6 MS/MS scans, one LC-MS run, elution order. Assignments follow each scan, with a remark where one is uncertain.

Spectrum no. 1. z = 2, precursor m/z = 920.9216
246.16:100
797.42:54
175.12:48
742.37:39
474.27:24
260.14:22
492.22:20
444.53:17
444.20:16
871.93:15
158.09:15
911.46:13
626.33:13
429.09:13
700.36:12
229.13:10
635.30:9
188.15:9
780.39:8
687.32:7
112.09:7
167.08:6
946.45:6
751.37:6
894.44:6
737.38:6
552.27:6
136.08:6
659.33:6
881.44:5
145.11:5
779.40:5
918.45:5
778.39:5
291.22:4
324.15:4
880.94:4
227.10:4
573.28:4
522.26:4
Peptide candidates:
1) [+144.1021]-DYS[+79.9663]PSRNPPEVEAR, probability 98%
PTMs: an iTRAQ 4-plex tag on the N-terminus and phosphorylation on S3 | Molecular formula: C72[13C]3H118N22[15N]O29P | Calculated monoisotopic mass: 1839.8274 Da | Error: +0.7 ppm | Share of listed intensity explained: 80% | Bonds covered: 8 of 13
Assignments:
112.09,R-NH3 immonium
136.08,Y immonium
145.11,intact tag
158.09,y1-NH3
175.12,y1
227.10,internal PE
229.13,y2-NH3
246.16,y2
260.14,b1
324.15,internal PPE
474.27,y4
492.22,b3-H3PO4
522.26,b8-H3PO4(2+)
552.27,internal PPEVE
626.33,y11(2+)
635.30,b10-H3PO4(2+)
700.36,y6
742.37,y13-H3PO4(2+)
779.40,y7-H2O
780.39,y7-NH3
797.42,y7
871.93,p-H3PO4(2+)
894.44,y8-NH3
911.46,y8
946.45,b7-H3PO4

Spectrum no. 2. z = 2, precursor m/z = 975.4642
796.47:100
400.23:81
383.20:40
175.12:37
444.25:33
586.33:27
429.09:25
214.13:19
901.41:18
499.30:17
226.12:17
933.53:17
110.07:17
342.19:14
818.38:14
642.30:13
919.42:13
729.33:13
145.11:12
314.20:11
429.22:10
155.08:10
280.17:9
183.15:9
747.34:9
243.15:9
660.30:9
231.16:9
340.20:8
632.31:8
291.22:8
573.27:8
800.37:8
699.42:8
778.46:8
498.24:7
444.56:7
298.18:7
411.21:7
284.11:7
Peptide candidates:
1) [+144.1021]-S[+79.9663]QSSGSSATHPISVPGAR, probability 85%
2) [+144.1021]-SQS[+79.9663]SGSSATHPISVPGAR, probability 5%
The doubt is over which residue is modified.
PTMs: an iTRAQ 4-plex tag on the N-terminus and phosphorylation on S1 | Molecular formula: C74[13C]3H129N25[15N]O31P | Calculated monoisotopic mass: 1948.9126 Da | Error: +0.7 ppm | Share of listed intensity explained: 70% | Bonds covered: 7 of 17
Assignments, taking the likeliest candidate:
110.07,H immonium
145.11,intact tag
155.08,internal PG
175.12,y1
226.12,internal PGA
280.17,internal PIS-H2O
284.11,a1
298.18,internal PIS
342.19,b2-H3PO4
383.20,y4-NH3
400.23,y4
429.22,b3-H3PO4
499.30,y5
573.27,b5-H3PO4
586.33,y6
660.30,b6-H3PO4
699.42,y7
747.34,b7-H3PO4
778.46,y8-H2O
796.47,y8
818.38,b8-H3PO4
919.42,b9-H3PO4
933.53,y9

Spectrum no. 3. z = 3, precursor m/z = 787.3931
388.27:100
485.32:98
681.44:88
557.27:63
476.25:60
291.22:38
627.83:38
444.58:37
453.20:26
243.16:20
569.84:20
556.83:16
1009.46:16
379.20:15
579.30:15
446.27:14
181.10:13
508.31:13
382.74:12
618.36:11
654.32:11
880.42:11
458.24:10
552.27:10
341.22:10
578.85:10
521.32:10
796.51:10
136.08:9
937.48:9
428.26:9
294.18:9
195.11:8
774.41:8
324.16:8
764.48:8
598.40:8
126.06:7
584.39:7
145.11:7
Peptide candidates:
1) [+144.1021]-TLSPSSGYSSQSGT[+79.9663]PTLPPK[+144.1021], probability 35%
2) [+144.1021]-TLSPSSGYS[+79.9663]SQSGTPTLPPK[+144.1021], probability 15%
3) [+144.1021]-TLSPSSGYSS[+79.9663]QSGTPTLPPK[+144.1021], probability 10%
4) [+144.1021]-TLSPSSGYSSQS[+79.9663]GTPTLPPK[+144.1021], probability 10%
The doubt is over which residue is modified.
Assignments, taking the likeliest candidate:
136.08,Y immonium
145.11,intact tag
195.11,internal PP
243.16,y3(2+)
291.22,y1
388.27,y2
428.26,b3-H2O
446.27,b3
485.32,y3
598.40,y4
681.44,y5-H2O
774.41,b7
796.51,y6
937.48,b8

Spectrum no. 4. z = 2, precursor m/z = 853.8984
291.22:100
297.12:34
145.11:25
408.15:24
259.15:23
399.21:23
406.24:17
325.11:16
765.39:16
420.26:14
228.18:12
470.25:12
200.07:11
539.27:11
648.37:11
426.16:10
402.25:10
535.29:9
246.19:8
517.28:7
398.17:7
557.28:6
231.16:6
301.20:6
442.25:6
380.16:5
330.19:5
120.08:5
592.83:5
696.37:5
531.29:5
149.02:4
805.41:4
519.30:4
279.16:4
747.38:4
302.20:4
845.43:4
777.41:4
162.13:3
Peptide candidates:
1) [+144.1021]-NAS[+79.9663]ASFQELEDK[+144.1021], probability 95%
2) [+144.1021]-NASAS[+79.9663]FQELEDK[+144.1021], probability 5%
The doubt is over which residue is modified.
PTMs: an iTRAQ 4-plex tag on the N-terminus, phosphorylation on S3 and an iTRAQ 4-plex tag on K12 | Molecular formula: C64[13C]6H112N17[15N]2O28P | Calculated monoisotopic mass: 1705.7804 Da | Error: +1.1 ppm | Share of listed intensity explained: 53% | Bonds covered: 7 of 11
Assignments, taking the likeliest candidate:
120.08,F immonium
145.11,intact tag
231.16,a1
259.15,b1
291.22,y1
302.20,a2
330.19,b2
399.21,b3-H3PO4
406.24,y2
470.25,b4-H3PO4
517.28,y3-H2O
535.29,y3
557.28,b5-H3PO4
648.37,y4
777.41,y5

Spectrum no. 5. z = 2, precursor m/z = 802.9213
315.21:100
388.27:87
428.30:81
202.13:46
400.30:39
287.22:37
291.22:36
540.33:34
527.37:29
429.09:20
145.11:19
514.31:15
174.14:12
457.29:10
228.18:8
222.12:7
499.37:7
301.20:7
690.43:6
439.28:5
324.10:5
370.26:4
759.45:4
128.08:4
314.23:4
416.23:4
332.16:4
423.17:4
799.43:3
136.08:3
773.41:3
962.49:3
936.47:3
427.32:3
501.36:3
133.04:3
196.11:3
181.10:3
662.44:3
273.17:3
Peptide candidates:
1) [+144.1021]-GLIVYC[+57.0215]VTS[+79.9663]PK[+144.1021], probability 90%
2) [+144.1021]-GLIVYC[+57.0215]VT[+79.9663]SPK[+144.1021], probability 5%
The doubt is over which residue is modified.
PTMs: an iTRAQ 4-plex tag on the N-terminus, carbamidomethylation on C6, phosphorylation on S9 and an iTRAQ 4-plex tag on K11 | Molecular formula: C64[13C]6H118N15[15N]2O21PS | Calculated monoisotopic mass: 1603.8289 Da | Error: -0.5 ppm | Share of listed intensity explained: 79% | Bonds covered: 7 of 10
Assignments, taking the likeliest candidate:
133.04,C(cam) immonium
136.08,Y immonium
145.11,intact tag
174.14,a1
202.13,b1
287.22,a2
291.22,y1
315.21,b2
324.10,internal YC[+57.0215]
370.26,y2-H2O
388.27,y2
400.30,a3
423.17,internal VYC[+57.0215]
428.30,b3
457.29,y3-H3PO4
499.37,a4
527.37,b4
662.44,a5
690.43,b5

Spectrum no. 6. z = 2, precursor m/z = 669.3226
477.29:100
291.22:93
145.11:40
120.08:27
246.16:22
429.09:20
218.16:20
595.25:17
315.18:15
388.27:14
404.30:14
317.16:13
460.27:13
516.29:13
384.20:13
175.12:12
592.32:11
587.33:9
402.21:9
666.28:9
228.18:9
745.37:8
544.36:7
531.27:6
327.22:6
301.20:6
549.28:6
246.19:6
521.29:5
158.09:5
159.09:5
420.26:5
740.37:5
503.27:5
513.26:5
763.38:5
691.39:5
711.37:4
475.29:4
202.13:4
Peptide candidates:
1) [+144.1021]-TS[+79.9663]SFVDWK[+144.1021], probability 80%
2) [+144.1021]-TSS[+79.9663]FVDWK[+144.1021], probability 20%
The doubt is over which residue is modified.
Assignments, taking the likeliest candidate:
120.08,F immonium
145.11,intact tag
159.09,W immonium
218.16,a1
246.16,b1
291.22,y1
315.18,b2-H3PO4
402.21,b3-H3PO4
460.27,y2-NH3
477.29,y2
549.28,b4-H3PO4
592.32,y3
691.39,y4
763.38,b6-H3PO4

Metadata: Source species: Homo sapiens. Quantitative phosphoproteomics comparing a metastatic clone of the colorectal cancer cell line HCT116 with its non-metastatic parent clone. Recorded for this sample: strain: HCT116; material: cells; extract: IMAC phosphopeptide enrichment; itraq mix: metastatic clone (116, 117) and non-metastatic parent clone (114, 115). The proteins were cleaved with trypsin. The instrument used was LTQ Orbitrap Velos.